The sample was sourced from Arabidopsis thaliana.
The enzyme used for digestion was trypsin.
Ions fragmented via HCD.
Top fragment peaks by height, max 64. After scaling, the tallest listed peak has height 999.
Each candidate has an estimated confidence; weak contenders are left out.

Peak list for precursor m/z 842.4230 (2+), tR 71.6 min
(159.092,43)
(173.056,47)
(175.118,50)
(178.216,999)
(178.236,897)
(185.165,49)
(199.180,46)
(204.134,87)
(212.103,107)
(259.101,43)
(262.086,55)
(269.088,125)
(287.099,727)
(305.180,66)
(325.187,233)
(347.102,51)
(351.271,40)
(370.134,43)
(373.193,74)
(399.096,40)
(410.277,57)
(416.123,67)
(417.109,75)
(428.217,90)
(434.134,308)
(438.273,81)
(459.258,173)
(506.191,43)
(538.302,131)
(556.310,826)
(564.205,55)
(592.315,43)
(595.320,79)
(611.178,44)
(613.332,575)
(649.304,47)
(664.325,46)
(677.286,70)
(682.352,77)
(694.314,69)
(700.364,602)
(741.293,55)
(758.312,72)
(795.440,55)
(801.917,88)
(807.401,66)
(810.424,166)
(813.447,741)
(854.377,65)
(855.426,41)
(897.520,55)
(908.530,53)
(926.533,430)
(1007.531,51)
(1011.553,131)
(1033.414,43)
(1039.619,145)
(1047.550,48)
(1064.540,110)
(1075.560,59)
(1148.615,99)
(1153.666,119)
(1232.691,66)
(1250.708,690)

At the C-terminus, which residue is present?
Lysine [K].

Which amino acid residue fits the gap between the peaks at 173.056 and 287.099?
The residue matching the gap of 114.043 is asparagine (N), residue mass 114.043.

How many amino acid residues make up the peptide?
17 residues in total.

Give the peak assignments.
204.134: y2; 305.180: y3; 459.258: y5; 556.310: y6; 613.332: y7; 700.364: y8; 813.447: y9; 926.533: y10; 1039.619: y11; 1153.666: y12; 1250.708: y13; 173.056: b2; 287.099: b3; 434.134: b4; 758.312: b7; 538.302: y6-H2O; 595.320: y7-H2O; 682.352: y8-H2O; 795.440: y9-H2O; 908.530: y10-H2O; 1232.691: y13-H2O; 269.088: b3-H2O; 370.134: b4-CH4SO; 416.123: b4-H2O; 417.109: b4-NH3; 694.314: b7-CH4SO; 741.293: b7-NH3; 807.401: b8-CH4SO; 854.377: b8-NH3; 1064.540: b11-CH4SO; 259.101: a3; 810.424: p-CH4SO++; 212.103: int. PN; 262.086: int. NM(ox); 325.187: int. PNL; 438.273: int. PNLI

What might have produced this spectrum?
DGNM(ox)PNLILSGPPGTGK
Probability: 0.99

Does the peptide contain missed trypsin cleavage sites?
None were missed.

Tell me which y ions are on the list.
y2, y3, y5, y6, y7, y8, y9, y10, y11, y12 and y13.

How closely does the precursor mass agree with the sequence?
A theoretical m/z of 842.4222 puts the error at +1.0 ppm.

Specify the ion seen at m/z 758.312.
The signal at m/z 758.312 is annotated b7: the first 7 residues (DGNMPNL), charge 1+.